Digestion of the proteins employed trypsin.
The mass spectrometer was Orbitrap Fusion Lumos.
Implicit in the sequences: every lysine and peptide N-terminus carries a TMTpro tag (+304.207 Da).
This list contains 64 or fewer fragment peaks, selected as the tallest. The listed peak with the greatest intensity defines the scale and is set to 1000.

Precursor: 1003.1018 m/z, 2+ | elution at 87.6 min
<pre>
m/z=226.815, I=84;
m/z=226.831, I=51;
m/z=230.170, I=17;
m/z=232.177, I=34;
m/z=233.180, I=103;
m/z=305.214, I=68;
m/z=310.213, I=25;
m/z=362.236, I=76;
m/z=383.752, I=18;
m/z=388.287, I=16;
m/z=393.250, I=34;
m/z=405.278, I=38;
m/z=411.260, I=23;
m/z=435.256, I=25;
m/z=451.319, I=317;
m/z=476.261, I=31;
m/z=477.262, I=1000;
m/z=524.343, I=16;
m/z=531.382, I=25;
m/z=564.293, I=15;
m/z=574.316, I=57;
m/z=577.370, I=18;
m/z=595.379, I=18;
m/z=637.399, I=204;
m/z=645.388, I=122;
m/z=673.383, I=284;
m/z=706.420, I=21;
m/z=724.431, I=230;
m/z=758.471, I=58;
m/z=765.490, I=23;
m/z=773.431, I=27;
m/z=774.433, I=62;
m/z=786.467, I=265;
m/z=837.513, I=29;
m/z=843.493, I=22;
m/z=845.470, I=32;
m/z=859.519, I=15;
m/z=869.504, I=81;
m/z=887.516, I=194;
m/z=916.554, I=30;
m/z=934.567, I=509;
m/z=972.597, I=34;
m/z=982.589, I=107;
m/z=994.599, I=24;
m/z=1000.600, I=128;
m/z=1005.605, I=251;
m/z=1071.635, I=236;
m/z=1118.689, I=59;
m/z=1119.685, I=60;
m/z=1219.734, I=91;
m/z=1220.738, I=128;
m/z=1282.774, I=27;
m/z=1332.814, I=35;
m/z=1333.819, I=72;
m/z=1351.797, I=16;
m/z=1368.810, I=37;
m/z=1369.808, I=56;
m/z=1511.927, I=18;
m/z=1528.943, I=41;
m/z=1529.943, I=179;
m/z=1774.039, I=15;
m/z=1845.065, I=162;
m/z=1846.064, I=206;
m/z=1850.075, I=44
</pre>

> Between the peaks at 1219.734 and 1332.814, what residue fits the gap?
The gap amounts to 113.080; the matching residue is leucine or isoleucine (L/I) at residue mass 113.084.

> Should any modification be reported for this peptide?
Negative.

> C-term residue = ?
K = lysine.

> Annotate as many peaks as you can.
y(1) +K at 451.319, y(2) +W at 637.399, y(3) +S at 724.431, y(4) +L at 837.513, y(5) +P at 934.567, y(6) +A at 1005.605, y(7) +I at 1118.689, y(8) +T at 1219.734, y(9) +I at 1332.814, y(11) +PV at 1528.943, b(1) +G at 362.236, b(2) +D at 477.262, b(3) +P at 574.316, b(4) +V at 673.383, b(5) +I at 786.467, b(6) +T at 887.516, b(7) +I at 1000.600, b(8) +A at 1071.635, b(11) +PLS at 1368.810, y(3)-H2O at 706.420, y(5)-H2O at 916.554, y(11)-NH3 at 1511.927, b(6)-H2O at 869.504, b(7)-H2O at 982.589, a(4) at 645.388, a(5) at 758.471, a(6) at 859.519, a(7) at 972.597, internal PVI at 310.213, internal PVIT at 411.260, internal PVITI at 524.343, internal PVITIA at 595.379, tag ion at 305.214, y(7) 13C at 1119.685, y(8) 13C at 1220.738, b(11) 13C at 1369.808

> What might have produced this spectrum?
1) GDPVITIAPLSWK: 99%

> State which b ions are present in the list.
b1, b2, b3, b4, b5, b6, b7, b8 and b11.

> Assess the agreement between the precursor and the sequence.
Using the theoretical m/z of 1003.1025, one obtains an error of -0.7 ppm.

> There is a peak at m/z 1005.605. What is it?
That peak, m/z 1005.605, is y(6): the last 6 residues (APLSWK), charge 1+.